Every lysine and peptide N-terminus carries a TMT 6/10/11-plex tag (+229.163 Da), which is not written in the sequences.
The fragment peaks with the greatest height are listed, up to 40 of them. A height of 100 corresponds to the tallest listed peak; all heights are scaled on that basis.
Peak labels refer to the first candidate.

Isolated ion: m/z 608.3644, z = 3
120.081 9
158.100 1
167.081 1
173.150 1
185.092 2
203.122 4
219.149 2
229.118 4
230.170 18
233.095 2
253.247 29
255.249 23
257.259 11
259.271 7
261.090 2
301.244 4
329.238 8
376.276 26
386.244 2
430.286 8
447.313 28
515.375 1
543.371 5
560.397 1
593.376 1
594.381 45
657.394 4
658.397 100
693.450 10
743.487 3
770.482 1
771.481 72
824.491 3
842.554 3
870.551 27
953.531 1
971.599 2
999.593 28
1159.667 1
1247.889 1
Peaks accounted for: y1 +K 376.276, y2 +A 447.313, y3 +F 594.381, y4 +V 693.450, y5 +M 824.491, y6 +E 953.531, b1 +V 329.238, b2 +T 430.286, b3 +I 543.371, b4 +D 658.397, b5 +L 771.481, b6 +V 870.551, b7 +E 999.593, a1 301.244, a3 515.375, a5 743.487, a6 842.554, a7 971.599, internal-ID 229.118, internal-EM-CO 233.095, internal-EM 261.090, imm(F) 120.081, tag ion 230.170
ID: VTIDLVEMVFAK, likely; or VTLDLVEMVFAK, unlikely
The sequence fits with Ile and with Leu.

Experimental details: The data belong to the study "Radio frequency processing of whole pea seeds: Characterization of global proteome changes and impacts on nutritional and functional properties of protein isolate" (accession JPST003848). Sample species: Lathyrus oleraceus subsp. oleraceus. The sample: material: seed protein isolate. The digest was prepared with trypsin. Run on Q Exactive.